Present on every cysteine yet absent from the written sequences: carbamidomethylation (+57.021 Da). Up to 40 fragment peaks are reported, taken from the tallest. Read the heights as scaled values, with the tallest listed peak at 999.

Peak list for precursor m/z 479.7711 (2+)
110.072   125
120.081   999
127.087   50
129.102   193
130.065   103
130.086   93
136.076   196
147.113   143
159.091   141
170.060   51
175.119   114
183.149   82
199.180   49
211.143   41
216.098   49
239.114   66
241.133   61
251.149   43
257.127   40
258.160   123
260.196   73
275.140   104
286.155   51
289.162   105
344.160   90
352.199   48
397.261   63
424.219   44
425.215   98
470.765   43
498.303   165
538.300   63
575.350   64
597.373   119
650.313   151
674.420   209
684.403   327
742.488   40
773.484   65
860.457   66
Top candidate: (fo)-VFSVTHIK
How sure: probable
Calculated monoisotopic mass: 957.5284 Da | Matched intensity: 60% | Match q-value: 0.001 | From protein: Synaptic vesicle glycoprotein 2A (Sv2a, Q9JIS5) | Position in protein: 391-398 | Taxon: Mus musculus | Measured neutral mass: 957.528 Da | Order taken from the database: V1-F2
Explained peaks:
ion	m/z
H immonium	110.072
F immonium	120.081
y1-H2O	129.102
y1-NH3	130.086
y1	147.113
internal-TH	239.114
internal-HI	251.149
b2-H2O	257.127
y2	260.196
b2	275.140
b3-H2O	344.160
internal-THI	352.199
y3	397.261
internal-SVTH	425.215
precursor-H2O 2+	470.765
y4	498.303
y5	597.373
y6	684.403

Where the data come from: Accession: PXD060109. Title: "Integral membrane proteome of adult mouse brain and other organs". The biological source of the sample is Mus musculus. The peptides come from proteins digested with trypsin.